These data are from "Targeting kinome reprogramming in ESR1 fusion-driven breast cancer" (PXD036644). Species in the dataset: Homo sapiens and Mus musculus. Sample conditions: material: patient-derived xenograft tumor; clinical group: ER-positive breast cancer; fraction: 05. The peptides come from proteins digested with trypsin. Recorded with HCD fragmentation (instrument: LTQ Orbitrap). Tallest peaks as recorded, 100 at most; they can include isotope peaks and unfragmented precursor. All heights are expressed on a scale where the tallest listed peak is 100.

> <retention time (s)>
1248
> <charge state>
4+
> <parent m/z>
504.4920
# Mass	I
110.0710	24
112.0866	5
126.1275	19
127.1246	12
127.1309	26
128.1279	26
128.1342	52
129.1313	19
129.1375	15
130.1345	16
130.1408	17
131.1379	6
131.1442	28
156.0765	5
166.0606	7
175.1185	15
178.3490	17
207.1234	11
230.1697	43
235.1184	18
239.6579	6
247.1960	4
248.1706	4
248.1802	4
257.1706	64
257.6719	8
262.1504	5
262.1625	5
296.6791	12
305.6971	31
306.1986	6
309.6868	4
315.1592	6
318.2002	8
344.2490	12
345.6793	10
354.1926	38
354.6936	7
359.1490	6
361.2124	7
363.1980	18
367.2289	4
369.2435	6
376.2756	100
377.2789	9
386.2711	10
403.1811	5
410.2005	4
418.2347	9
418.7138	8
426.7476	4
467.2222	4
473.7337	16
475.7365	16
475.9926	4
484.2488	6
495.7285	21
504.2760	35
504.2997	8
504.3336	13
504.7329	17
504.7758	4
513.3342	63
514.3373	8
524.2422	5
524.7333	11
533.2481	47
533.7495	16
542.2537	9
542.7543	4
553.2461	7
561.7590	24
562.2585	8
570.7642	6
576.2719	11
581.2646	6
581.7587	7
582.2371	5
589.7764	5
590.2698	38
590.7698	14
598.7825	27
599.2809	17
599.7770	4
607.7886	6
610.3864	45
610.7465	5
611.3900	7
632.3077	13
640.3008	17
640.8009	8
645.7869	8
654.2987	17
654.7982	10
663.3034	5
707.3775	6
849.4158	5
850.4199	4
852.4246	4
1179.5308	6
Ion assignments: -
Candidate: none found
Measured neutral mass: 2013.939 Da